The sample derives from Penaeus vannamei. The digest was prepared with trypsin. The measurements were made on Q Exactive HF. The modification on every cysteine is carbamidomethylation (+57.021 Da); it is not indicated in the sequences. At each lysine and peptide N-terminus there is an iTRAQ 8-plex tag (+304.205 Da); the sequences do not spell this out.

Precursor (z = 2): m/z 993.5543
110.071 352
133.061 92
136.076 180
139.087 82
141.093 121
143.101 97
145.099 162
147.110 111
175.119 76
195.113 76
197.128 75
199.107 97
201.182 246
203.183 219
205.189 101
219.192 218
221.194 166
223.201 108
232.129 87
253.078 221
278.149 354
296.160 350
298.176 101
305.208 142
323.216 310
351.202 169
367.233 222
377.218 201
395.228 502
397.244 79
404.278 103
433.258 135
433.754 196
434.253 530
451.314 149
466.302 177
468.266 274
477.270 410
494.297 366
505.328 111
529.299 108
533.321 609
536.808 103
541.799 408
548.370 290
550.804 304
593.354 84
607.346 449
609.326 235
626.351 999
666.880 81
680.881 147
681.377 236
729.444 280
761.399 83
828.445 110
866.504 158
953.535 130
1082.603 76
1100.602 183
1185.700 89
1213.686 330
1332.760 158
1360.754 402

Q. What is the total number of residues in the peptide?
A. Peptide length = 15 residues.

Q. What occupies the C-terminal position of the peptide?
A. N = asparagine.

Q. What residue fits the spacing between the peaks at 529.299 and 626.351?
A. The gap amounts to 97.052; the matching residue is proline (P) at residue mass 97.053.

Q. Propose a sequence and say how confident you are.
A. EVPVHSFLFPPTVVN, 99%

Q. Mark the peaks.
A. immonium H = 110.071 | y1 = 133.061 | PP internal = 195.113 | VP internal = 197.128 | PT internal = 199.107 | y2 = 232.129 | PPT-H2O internal = 278.149 | PPT internal = 296.160 | PTV internal = 298.176 | PPTV internal = 395.228 | PTVV internal = 397.244 | VPVH internal = 433.258 | b1 = 434.253 | PPTVV internal = 494.297 | a2 = 505.328 | y5 = 529.299 | b2 = 533.321 | b7-H2O^2+ = 541.799 | b7^2+ = 550.804 | b8^2+ = 607.346 | y6-NH3 = 609.326 | y6 = 626.351 | b9^2+ = 680.881 | b9^2+ isotope = 681.377 | b4 = 729.444 | b5 = 866.504 | b6 = 953.535 | b7 = 1100.602 | b8 = 1213.686 | a9 = 1332.760 | b9 = 1360.754